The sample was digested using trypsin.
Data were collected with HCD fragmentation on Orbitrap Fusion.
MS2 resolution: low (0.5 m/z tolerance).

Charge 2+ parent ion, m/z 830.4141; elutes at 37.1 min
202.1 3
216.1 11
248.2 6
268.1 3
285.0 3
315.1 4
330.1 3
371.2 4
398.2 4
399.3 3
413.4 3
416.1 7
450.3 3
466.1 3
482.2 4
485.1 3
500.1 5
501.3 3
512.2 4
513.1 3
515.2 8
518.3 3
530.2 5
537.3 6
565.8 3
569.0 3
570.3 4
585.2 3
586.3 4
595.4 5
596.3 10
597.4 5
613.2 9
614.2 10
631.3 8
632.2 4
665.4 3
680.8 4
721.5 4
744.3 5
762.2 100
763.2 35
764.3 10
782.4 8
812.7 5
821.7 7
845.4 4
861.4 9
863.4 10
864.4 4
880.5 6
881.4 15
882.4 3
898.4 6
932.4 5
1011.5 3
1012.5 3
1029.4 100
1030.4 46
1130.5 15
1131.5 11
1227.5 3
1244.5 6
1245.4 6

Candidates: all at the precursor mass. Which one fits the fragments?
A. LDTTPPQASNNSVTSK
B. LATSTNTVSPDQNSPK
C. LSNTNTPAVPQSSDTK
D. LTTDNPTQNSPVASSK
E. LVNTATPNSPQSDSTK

The peptide is LSNTNTPAVPQSSDTK (C).

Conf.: 99%
Peak annotations:
y10	1029.4
y7	762.2
y10 isotope	1030.4
y7 isotope	763.2
y11	1130.5
b9-NH3	881.4
y11 isotope	1131.5
b6-NH3	614.2
y8	861.4
b6-H2O	613.2
b8-NH3	782.4
b6	631.3
b4	416.1
b9-H2O	880.5
y12	1244.5
y2	248.2
y12 isotope	1245.4
b9	898.4
y5	537.3
b5	530.2
y7-H2O	744.3
y9	932.4
b4-H2O	398.2
b3	315.1
b5-H2O	512.2
b6 isotope	632.2
b9-NH3 isotope	882.4
y10-NH3	1012.5
y11++	565.8
y10-H2O	1011.5
y4	450.3
y12-NH3	1227.5
y6	665.4